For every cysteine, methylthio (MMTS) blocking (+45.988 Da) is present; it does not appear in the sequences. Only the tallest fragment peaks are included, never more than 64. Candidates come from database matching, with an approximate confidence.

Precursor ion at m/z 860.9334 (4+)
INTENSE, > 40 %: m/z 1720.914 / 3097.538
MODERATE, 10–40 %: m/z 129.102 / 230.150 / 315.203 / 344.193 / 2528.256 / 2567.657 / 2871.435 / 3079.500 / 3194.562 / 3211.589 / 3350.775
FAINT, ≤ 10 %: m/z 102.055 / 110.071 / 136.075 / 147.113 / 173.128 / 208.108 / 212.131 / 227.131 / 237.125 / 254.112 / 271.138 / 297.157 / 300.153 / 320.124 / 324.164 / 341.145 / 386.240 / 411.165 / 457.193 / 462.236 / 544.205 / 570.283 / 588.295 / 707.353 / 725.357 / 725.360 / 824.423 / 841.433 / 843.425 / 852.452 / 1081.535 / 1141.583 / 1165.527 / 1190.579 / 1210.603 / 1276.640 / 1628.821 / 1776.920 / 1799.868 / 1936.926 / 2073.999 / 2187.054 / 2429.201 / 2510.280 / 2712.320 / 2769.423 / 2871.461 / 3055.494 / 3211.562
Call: unknown
Precursor neutral mass: 3439.704 Da

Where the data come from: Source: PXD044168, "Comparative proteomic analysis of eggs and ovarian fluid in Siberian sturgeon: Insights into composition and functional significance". Source organism: Acipenser baerii. Comparative proteomic study of eggs and ovarian fluid collected from the same five hormonally stimulated Siberian sturgeon females in the spawning season. The aim was to characterise the protein composition of both materials and identify differentially abundant proteins and their functions. Digestion protease: trypsin. Spectra from Orbitrap Exploris 480.